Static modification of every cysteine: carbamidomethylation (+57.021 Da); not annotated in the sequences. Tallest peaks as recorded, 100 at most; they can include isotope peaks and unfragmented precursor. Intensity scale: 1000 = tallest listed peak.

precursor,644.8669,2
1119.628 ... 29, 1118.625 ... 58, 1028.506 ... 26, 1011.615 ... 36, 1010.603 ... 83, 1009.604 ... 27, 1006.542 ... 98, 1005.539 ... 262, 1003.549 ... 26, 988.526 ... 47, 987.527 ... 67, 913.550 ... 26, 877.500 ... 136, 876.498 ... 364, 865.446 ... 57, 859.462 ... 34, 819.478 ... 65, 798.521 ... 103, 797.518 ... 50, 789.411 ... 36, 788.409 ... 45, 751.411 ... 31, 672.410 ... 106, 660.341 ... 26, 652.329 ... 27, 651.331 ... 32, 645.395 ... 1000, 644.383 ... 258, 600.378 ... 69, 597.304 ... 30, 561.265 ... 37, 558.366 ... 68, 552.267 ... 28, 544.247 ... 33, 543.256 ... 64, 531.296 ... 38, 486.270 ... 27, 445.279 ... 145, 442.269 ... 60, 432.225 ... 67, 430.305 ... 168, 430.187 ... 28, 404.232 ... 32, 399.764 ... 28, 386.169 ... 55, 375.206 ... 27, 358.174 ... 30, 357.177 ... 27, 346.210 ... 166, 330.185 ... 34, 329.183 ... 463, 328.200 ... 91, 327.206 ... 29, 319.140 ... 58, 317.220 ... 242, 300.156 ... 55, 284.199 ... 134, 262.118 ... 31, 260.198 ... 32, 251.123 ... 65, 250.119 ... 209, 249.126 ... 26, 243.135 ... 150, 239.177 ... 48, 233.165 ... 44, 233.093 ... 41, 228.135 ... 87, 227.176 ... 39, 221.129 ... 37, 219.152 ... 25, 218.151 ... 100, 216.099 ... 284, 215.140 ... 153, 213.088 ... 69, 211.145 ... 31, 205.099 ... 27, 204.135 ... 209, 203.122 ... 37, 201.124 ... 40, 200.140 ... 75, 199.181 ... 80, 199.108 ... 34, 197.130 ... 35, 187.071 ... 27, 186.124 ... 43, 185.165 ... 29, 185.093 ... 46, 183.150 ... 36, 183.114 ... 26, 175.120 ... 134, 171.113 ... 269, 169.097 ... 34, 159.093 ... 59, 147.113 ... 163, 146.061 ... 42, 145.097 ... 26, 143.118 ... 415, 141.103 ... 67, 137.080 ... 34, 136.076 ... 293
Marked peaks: 147.11 y1 +K, 218.15 y2 +A, 346.21 y3 +Q, 445.28 y4 +V, 558.37 y5 +L, 672.41 y6 +N, 819.48 y7 +F, 876.50 y8 +G, 1005.54 y9 +E, 1118.63 y10 +L, 171.11 b2 +GL, 284.20 b3 +L, 200.14 y2-H2O, 201.12 y2-NH3, 328.20 y3-H2O, 329.18 y3-NH3, 987.53 y9-H2O, 143.12 a2, 300.16 int. LEG, 319.14 int. GFN, 327.21 int. NLV, 375.21 int. FNL, 432.23 int. GFNL, 219.15 y2 iso1, 330.19 y3-NH3 iso1, 877.50 y8 iso1, 988.53 y9-H2O iso1, 1006.54 y9 iso1, 1119.63 y10 iso1
Possible sequences:
- GLLEGFNLVQAK: firm, 99%
Mods: none | Elemental formula: C59H97N15O17 | Calculated monoisotopic mass: 1287.7187 Da | Error: +0.4 ppm | Matched intensity: 40% | Protein's organism: Bombyx mori | Neutral mass: 1287.719 Da | Residues the ladder does not order: G1-L2

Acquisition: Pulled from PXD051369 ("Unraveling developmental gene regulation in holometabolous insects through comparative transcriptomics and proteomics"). Origin (species): Bombyx mori. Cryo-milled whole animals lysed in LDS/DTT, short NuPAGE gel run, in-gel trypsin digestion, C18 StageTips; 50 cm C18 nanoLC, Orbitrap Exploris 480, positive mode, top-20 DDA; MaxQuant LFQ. The sample: material: whole animal; time: pupa, day 3 post-pupation; stage: pupa. The peptides result from digestion with trypsin. Precursors were fragmented using HCD; instrument: Orbitrap Exploris 480.